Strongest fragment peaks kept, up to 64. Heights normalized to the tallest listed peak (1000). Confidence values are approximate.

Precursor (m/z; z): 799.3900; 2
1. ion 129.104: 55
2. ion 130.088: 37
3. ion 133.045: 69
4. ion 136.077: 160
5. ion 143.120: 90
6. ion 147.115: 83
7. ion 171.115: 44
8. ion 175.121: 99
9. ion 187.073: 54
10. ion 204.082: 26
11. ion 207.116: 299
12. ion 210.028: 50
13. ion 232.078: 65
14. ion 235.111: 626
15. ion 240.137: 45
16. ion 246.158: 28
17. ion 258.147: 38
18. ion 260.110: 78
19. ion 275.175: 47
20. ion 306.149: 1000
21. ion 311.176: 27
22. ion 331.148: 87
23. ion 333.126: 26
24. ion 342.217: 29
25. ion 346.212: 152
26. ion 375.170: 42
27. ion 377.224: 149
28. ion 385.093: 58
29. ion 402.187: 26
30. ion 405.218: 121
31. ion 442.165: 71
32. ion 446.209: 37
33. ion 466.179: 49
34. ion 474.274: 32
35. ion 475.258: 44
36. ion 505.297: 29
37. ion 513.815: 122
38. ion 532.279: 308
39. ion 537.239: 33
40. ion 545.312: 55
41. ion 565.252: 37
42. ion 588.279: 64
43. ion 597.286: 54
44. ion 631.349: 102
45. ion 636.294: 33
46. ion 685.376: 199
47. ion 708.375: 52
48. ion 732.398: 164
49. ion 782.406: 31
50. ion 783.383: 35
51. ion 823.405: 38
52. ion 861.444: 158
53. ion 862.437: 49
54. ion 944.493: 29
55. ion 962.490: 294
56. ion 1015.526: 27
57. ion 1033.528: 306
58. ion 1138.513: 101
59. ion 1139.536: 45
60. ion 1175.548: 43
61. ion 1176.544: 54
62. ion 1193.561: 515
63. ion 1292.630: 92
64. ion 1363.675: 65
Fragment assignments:
- y1-H2O, 129.10
- y1-NH3, 130.09
- immonium C(cam), 133.05
- immonium Y, 136.08
- AV-CO internal, 143.12
- y1, 147.12
- AV internal, 171.12
- GE internal, 187.07
- C[+57.0215]A-CO internal, 204.08
- a2, 207.12
- C[+57.0215]A internal, 232.08
- b2, 235.11
- y2-NH3, 258.15
- VC[+57.0215] internal, 260.11
- y2, 275.18
- b3, 306.15
- AVC[+57.0215] internal, 331.15
- C[+57.0215]AT internal, 333.13
- y3, 346.21
- a4, 377.22
- AVC[+57.0215]A internal, 402.19
- b4, 405.22
- y4, 475.26
- y5, 532.28
- b5, 565.25
- y11-H2O 2+, 588.28
- y11 2+, 597.29
- y6, 631.35
- b6, 636.29
- y7, 732.40
- y8, 861.44
- y9, 962.49
- y10-H2O, 1015.53
- y10, 1033.53
- y11-H2O, 1175.55
- y11-NH3, 1176.54
- y11, 1193.56
- y12, 1292.63
- y13, 1363.68
Leading candidate: AYAVC[+57.0215]ATETVGEAQK [very high]
Calculated mass: 1596.7454 Da; Explained intensity: 80%; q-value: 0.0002; Protein's organism: Carnobacterium maltaromaticum; Neutral mass: 1596.765 Da; Order not shown by the fragments: A1-Y2

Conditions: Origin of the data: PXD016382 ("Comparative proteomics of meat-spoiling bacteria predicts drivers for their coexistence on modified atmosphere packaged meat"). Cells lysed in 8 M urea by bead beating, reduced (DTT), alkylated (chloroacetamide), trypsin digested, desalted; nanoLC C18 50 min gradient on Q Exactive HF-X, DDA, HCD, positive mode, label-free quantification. Sample details: material: bacterial cells; medium: meat simulation medium; time: exponential growth phase. The protein sample was treated with trypsin for digestion. Instrument: Q Exactive HF-X; fragmentation: HCD.